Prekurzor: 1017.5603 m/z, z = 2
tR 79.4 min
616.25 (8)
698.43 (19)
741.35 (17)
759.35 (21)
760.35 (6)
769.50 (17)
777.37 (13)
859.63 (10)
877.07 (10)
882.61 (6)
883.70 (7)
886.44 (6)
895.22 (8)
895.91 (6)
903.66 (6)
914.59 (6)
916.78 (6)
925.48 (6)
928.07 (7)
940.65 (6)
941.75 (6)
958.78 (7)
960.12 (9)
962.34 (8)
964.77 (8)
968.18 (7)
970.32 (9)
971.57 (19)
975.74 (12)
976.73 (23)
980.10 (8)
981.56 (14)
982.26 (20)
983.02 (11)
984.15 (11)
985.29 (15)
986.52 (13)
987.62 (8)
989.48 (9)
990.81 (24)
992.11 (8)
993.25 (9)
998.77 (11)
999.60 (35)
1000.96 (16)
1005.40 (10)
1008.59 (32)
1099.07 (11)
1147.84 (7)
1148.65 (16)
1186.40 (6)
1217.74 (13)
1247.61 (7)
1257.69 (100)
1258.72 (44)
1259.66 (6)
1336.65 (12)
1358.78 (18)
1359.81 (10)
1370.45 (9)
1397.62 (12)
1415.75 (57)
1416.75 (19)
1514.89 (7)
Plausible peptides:
#1 LAFSTVGTPDYIAPEVLLK: very high
Modified residues: none | Formula: C96H152N20O28 | Precursor error: -1.2 ppm | Backbone bonds with an ion: 9 of 18 | Observed mass: 2033.106 Da
Peak identities:
y11: 1257.69
y13: 1415.75
y11 isotope: 1258.72
p-H2O++: 1008.59
b8-H2O: 759.35
y6: 698.43
y13 isotope: 1416.75
y12: 1358.78
y7: 769.50
b8: 777.37
b13: 1336.65
y12 isotope: 1359.81
b10: 989.48
b12-H2O: 1247.61
y14: 1514.89
y8: 882.61
y17++: 925.48

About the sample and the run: Digestion enzyme: trypsin. The fragmentation method was CID. Fragment tolerance: 0.5 m/z.